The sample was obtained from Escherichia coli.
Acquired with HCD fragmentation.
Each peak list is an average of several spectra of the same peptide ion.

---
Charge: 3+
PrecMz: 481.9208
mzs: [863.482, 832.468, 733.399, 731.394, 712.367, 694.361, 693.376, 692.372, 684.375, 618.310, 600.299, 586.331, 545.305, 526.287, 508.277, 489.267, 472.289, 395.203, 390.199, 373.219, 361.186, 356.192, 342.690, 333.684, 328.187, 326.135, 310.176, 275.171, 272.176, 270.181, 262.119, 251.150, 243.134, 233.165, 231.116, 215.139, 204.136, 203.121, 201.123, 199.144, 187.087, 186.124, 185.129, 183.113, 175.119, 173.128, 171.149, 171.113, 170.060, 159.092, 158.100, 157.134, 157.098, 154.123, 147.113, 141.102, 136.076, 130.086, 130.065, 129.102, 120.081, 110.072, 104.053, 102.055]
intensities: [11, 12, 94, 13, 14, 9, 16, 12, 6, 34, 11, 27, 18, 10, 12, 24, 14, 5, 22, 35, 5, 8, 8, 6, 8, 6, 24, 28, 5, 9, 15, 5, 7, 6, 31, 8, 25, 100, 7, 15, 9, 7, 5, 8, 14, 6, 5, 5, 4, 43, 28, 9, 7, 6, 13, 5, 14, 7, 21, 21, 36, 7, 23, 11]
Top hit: EK(pam)PTWLEVDAGK (0.99)
PTMs: propionamide on K2
Formula: C65H102N16O21
Cleavages seen: 7 of 11
Residues the ladder does not order: E1-W5
Labelled peaks: 147.113 is y1, 204.136 is y2, 275.171 is y3, 390.199 is y4, 489.267 is y5, 618.310 is y6, 731.394 is y7, 129.102 is y1-18, 130.086 is y1-17, 186.124 is y2-18, 187.087 is y4-17^2, 600.299 is y6-18, 102.055 is a1, 159.092 is Imm-W